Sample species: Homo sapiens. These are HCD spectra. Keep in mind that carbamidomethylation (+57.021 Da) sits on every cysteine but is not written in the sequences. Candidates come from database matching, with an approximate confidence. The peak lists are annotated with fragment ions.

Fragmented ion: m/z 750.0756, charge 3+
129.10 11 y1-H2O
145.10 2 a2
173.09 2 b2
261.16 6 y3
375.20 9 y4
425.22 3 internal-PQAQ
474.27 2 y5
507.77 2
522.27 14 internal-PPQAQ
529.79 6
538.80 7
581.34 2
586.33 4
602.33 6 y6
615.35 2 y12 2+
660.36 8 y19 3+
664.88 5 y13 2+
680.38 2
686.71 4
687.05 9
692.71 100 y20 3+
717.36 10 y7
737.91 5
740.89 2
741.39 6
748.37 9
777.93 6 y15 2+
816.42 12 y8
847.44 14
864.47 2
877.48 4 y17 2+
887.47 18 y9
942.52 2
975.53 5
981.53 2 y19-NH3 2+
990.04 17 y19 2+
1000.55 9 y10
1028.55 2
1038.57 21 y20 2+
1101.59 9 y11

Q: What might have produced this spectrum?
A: ATPPQAQPEVKTLAVDQVNGGK - very strong